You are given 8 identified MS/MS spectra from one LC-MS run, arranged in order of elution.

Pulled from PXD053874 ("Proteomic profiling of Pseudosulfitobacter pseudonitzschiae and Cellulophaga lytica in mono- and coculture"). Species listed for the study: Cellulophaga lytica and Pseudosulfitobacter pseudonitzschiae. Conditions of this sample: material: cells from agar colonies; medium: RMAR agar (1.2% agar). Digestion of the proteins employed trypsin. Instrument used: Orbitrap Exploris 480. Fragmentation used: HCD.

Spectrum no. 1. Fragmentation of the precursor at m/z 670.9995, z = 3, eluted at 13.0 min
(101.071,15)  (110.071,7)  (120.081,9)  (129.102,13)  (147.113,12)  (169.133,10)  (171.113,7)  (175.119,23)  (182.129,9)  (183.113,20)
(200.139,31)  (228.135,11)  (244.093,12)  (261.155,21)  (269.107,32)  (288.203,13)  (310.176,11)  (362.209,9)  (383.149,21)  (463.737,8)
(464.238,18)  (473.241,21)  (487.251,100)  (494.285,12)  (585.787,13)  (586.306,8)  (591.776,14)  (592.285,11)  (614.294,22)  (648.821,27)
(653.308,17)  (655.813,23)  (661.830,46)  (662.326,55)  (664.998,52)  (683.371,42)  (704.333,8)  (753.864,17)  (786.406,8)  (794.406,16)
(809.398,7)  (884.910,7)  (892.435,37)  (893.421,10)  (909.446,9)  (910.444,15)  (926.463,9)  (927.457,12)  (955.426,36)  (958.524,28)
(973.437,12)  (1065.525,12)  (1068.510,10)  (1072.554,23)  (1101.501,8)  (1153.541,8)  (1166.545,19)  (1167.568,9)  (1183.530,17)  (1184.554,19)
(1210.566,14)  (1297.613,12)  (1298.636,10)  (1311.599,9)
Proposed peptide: QVGSSNRDAGIDQPVPENK
Conf.: very likely, 90%
Theoretical neutral mass: 2009.9766 Da
Residues the ladder does not order: Q1-V2, G3-I11, D12-Q13, P14-V15, P16-E17
Fragment assignments:
a1 101.071
y1-H2O 129.102
y1 147.113
int GI 171.113
a2 200.139
b2 228.135
int DQ 244.093
y2 261.155
y8^2+ 463.737
y4 487.251
b12-H2O^2+ 591.776
b13-H2O^2+ 655.813
precursor-H2O^3+ 664.998
y6 683.371
b14-H2O^2+ 704.333
b15-H2O^2+ 753.864
y7-NH3 794.406
y17^2+ 892.435
y8-NH3 909.446
y8 926.463
b10-NH3 955.426
b11-NH3 1068.510
b12-NH3 1183.530
b13-NH3 1311.599

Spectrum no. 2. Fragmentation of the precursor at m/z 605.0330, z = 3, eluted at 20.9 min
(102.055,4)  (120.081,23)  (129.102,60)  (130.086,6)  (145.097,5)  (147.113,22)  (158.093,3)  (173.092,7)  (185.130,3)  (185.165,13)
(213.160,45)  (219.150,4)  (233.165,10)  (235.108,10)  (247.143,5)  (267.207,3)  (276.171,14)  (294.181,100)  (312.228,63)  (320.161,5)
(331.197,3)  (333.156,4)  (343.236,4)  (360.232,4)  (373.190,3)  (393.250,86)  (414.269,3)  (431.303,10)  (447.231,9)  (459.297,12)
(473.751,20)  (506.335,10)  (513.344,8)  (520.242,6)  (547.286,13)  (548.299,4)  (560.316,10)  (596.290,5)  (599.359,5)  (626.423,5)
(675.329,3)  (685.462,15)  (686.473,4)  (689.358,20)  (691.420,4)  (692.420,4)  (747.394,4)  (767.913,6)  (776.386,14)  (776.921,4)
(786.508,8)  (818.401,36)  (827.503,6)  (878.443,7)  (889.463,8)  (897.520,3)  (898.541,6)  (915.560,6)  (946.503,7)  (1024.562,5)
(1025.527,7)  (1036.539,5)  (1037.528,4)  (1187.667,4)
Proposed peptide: KAITVISNAETPTKVLK
Conf.: very likely, 90%
Theoretical neutral mass: 1812.0720 Da
Residues the ladder does not order: K1-T4, S7-N8, P12-L16
Fragment assignments:
E immonium 102.055
y1-H2O 129.102
y1-NH3 130.086
y1 147.113
y6^2+ 343.236
b4 414.269
b5 513.344
precursor-NH3^3+ 599.359
b6 626.423
y6 685.462
y13-H2O^2+ 691.420
y7 786.508
b8 827.503
b9 898.541
y8 915.560
y11 1187.667

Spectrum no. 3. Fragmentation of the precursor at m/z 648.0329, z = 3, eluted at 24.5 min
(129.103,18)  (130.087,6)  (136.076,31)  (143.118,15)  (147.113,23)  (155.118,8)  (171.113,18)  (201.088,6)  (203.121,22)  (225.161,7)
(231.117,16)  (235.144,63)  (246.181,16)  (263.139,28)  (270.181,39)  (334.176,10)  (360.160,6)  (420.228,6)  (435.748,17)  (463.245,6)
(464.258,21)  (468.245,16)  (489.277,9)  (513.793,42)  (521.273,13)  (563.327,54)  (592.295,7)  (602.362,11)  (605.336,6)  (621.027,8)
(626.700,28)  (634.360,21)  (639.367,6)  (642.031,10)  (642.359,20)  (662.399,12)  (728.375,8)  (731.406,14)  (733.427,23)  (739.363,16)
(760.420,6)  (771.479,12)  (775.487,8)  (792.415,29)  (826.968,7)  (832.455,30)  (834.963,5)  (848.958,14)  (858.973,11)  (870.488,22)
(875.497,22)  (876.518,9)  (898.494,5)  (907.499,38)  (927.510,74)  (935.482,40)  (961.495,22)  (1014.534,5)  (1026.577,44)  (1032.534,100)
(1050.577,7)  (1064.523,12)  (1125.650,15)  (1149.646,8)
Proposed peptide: KPGM[+15.9949]TREELIGINAGIVK
Conf.: very likely, 90%
Theoretical neutral mass: 1941.0717 Da
Residues the ladder does not order: G3-I10, G11-G15
Fragment assignments:
y1-H2O 129.103
y1-NH3 130.087
y1 147.113
y2 246.181
y17^3+ 605.336
precursor-CH4SO^3+ 626.700
precursor-H2O^3+ 642.031
precursor-NH3^3+ 642.359
y8 771.479
b15^2+ 792.415
y16-CH4SO^2+ 826.968
b16^2+ 848.958
y16^2+ 858.973
y17-CH4SO^2+ 875.497
b17^2+ 898.494
y17^2+ 907.499
Another precursor seems to contribute: YVAETEINLSR (2+, m/z 647.83): b2 263.139, b3 334.176, y4 489.277, y5 602.362, y6 731.406, y7 832.455, y8 961.495, y9 1032.534

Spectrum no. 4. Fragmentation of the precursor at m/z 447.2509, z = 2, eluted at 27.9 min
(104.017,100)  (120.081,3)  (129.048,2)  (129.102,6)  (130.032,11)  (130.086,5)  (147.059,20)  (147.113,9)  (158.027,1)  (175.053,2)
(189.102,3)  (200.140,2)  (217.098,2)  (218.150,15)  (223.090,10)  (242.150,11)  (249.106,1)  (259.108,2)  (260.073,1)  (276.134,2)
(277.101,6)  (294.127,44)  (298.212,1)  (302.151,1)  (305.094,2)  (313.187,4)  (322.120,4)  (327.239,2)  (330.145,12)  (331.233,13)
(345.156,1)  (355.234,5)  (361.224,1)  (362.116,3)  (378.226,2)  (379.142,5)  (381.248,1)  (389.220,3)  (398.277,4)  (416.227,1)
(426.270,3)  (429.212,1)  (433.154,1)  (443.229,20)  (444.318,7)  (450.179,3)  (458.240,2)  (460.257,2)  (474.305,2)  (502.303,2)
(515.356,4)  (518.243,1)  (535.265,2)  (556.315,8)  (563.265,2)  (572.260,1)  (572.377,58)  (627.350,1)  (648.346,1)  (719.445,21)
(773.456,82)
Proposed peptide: C[+71.0371]FGALLAK
Conf.: very likely, 90%
Fragment assignments:
F immonium 120.081
y1-H2O 129.102
y1-NH3 130.086
a1 147.059
y1 147.113
y2-H2O 200.140
y2 218.150
int GAL 242.150
int FGA 276.134
a2 294.127
int ALL 298.212
b2 322.120
y3 331.233
int GALL 355.234
b3 379.142
int FGAL 389.220
y4 444.318
b4 450.179
y5 515.356
a5 535.265
b5 563.265
y6 572.377
y7 719.445

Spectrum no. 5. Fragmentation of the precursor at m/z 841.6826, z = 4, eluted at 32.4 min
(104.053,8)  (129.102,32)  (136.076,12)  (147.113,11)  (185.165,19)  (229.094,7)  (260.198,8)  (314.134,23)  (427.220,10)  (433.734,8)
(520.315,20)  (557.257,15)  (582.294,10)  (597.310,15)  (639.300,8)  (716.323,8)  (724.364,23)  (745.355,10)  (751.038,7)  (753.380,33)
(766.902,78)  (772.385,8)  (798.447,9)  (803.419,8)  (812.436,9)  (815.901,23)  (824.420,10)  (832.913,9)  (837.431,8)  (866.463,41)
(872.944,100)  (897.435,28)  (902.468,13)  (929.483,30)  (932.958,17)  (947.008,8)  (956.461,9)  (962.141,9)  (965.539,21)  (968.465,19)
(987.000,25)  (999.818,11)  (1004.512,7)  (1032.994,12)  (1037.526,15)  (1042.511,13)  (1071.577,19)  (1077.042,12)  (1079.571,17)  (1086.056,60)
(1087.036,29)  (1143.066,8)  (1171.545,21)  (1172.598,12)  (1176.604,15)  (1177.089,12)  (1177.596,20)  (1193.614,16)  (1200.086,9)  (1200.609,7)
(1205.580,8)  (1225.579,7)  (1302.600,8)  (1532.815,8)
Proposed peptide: KDPDTPVIVNNPTDLPDPSSIDRVEEPYIK
Conf.: near certain, 99%
Theoretical neutral mass: 3362.6882 Da
Residues the ladder does not order: K1-T5, P6-V7, P18-E26, P27-Y28
Fragment assignments:
y1-H2O 129.102
Y immonium 136.076
y1 147.113
int NN 229.094
y2 260.198
int PDT 314.134
int PTDL 427.220
b8^2+ 433.734
y4 520.315
b5 557.257
y15^3+ 582.294
b11^2+ 597.310
int PTDLPD 639.300
y19^3+ 724.364
b14-NH3^2+ 745.355
b7 753.380
y13^2+ 766.902
y14-NH3^2+ 815.901
y14^2+ 824.420
precursor-NH3^4+ 837.431
b8 866.463
y15^2+ 872.944
y16^2+ 929.483
b18-NH3^2+ 956.461
b9 965.539
y17^2+ 987.000
y18^2+ 1037.526
y19-H2O^2+ 1077.042
b10 1079.571
y19^2+ 1086.056
y20^2+ 1143.066
b11-NH3 1176.604
b11 1193.614
y21^2+ 1200.086
y13 1532.815

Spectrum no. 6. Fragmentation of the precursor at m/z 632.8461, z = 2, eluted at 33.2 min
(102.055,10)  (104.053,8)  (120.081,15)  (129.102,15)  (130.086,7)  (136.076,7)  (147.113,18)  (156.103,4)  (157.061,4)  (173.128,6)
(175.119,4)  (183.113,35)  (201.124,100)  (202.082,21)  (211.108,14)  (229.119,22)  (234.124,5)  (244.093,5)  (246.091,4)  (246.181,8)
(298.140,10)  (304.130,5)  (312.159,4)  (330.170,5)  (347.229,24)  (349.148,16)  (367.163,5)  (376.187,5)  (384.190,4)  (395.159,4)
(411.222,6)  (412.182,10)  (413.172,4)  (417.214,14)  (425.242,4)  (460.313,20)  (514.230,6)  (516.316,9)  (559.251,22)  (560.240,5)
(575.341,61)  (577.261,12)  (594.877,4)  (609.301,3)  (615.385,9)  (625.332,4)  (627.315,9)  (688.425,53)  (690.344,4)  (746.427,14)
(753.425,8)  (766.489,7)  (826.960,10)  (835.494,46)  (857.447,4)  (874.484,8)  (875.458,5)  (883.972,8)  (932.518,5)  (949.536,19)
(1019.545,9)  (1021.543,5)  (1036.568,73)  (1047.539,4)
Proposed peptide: EVSNFIDITVK
Conf.: near certain, 99%
Theoretical neutral mass: 1263.6711 Da
Residues the ladder does not order: E1-V2
Fragment assignments:
a1 102.055
F immonium 120.081
y1-H2O 129.102
y1-NH3 130.086
y1 147.113
a2 201.124
int SN 202.082
b2-H2O 211.108
b2 229.119
y2 246.181
b3-H2O 298.140
y3 347.229
int SNF 349.148
int FID 376.187
b4-H2O 412.182
y4 460.313
b5-H2O 559.251
b5-NH3 560.240
y5 575.341
b5 577.261
y6 688.425
b6 690.344
y7 835.494
y8-NH3 932.518
y8 949.536
y9-NH3 1019.545
y9 1036.568

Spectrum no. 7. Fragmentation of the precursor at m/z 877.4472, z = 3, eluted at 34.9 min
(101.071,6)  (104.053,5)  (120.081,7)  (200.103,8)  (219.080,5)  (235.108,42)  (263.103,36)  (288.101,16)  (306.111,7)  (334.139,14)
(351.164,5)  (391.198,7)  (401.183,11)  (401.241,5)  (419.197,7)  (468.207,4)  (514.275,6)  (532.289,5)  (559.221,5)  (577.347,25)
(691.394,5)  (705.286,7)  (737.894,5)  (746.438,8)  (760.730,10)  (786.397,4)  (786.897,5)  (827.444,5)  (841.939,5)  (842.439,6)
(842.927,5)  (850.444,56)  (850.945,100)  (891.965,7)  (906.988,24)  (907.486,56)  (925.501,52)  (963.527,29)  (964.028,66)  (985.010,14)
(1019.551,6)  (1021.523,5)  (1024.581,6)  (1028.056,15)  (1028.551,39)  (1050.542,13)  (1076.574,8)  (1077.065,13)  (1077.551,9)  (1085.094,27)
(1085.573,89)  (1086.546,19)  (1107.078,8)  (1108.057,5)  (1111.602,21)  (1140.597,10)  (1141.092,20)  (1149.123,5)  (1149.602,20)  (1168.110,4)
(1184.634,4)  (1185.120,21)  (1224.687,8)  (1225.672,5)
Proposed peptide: DFAQNELLPEVIERDDAQRFPK
Conf.: very likely, 90%
Theoretical neutral mass: 2629.3136 Da
Residues the ladder does not order: D1-F2, Q4-N5, P9-D16, A17-K22
Fragment assignments:
Q immonium 101.071
F immonium 120.081
a2 235.108
b2 263.103
b3 334.139
b5-NH3 559.221
b6 705.286
y6 746.438
y14-NH3^2+ 841.939
y14-NH3^2+ 13C 842.439
y14^2+ 850.444
y14^2+ 13C 850.945
y15^2+ 906.988
y16^2+ 963.527
y16^2+ 13C 964.028
y17-NH3^2+ 1019.551
y17^2+ 1028.056
y19-NH3^2+ 1140.597
y19-NH3^2+ 13C 1141.092
y20^2+ 1184.634

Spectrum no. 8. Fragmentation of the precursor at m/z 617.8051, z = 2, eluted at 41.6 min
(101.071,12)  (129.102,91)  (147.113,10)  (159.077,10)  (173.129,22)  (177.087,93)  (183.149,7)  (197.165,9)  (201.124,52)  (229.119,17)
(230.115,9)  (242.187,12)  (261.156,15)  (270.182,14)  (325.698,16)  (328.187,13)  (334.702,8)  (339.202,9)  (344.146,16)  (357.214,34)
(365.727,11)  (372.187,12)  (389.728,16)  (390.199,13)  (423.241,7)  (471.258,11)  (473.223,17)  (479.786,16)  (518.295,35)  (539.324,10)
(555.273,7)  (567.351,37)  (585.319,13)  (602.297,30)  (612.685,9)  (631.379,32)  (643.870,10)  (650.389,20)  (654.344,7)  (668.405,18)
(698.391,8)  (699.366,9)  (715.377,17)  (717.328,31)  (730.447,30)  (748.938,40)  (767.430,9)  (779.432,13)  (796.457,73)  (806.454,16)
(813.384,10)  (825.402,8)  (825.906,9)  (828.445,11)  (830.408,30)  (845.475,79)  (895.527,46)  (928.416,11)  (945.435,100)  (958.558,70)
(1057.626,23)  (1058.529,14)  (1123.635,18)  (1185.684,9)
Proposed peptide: DLKNMLDDLSA
Conf.: near certain, 99%
Theoretical neutral mass: 1233.5911 Da
Residues the ladder does not order: D1-L2, S10-A11
Fragment assignments:
y2-H2O 159.077
y2 177.087
a2 201.124
b2 229.119
b3-H2O 339.202
int LDD 344.146
b3 357.214
b4 471.258
b8^2+ 473.223
b5 602.297
b6 715.377
b7-NH3 813.384
b7 830.408
b8-NH3 928.416
b8 945.435
b9 1058.529
Another precursor seems to contribute: KIDPITQVLDVIKENK (3+, m/z 618.36): y1 147.113, b2 242.187, y2 261.156, y3 390.199, y4 518.295, b5 567.351, y5 631.379, y6 730.447, b7 796.457, y7 845.475, b8 895.527, y8 958.558, y9 1057.626, b10 1123.635, y10 1185.684